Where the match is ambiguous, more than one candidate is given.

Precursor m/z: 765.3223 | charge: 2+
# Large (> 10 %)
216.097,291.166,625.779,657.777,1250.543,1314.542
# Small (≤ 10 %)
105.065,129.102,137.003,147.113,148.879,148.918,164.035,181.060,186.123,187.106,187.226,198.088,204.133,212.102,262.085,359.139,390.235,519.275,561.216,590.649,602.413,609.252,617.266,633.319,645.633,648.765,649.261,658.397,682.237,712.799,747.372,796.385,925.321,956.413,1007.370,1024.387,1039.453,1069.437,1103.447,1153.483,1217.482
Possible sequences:
#1 SQPNM[Oxidation]C[Carbamidomethyl]YNEVSGK | almost certain
PTMs: oxidation on M5 and carbamidomethylation on C6
Elemental formula: C61H96N18O24S2
Monoisotopic mass: 1528.6286 Da
Error: +0.9 ppm
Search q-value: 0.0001
Protein match: Inactive ATP-dependent zinc metalloprotease FTSHI 4 (KIW84_051984, A0A9D4WMH4)
Assignments: 657.777 [y11(2+)], 1314.542 [y11], 625.779 [y11-CH4SO(2+)], 291.166 [y3], 216.097 [b2], 1250.543 [y11-CH4SO], 956.413 [y8], 649.261 [y11-NH3(2+)], 1103.447 [y9], 212.102 [PN internal], 390.235 [y4], 796.385 [y7], 204.133 [y2], 633.319 [y6], 359.139 [PNM[Oxidation] internal], 609.252 [y10(2+)], 1217.482 [y10], 519.275 [y5], 129.102 [y1-H2O], 648.765 [y11-H2O(2+)], 712.799 [y12-H2O(2+)], 1039.453 [y9-CH4SO], 186.123 [y2-H2O], 262.085 [NM[Oxidation] internal], 187.106 [y2-NH3], 147.113 [y1], 198.088 [b2-H2O]

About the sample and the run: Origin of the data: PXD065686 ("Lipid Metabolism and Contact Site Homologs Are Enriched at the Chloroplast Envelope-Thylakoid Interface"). The sample is from Lathyrus oleraceus. Digestion protease: trypsin. Source instrument: Orbitrap Eclipse.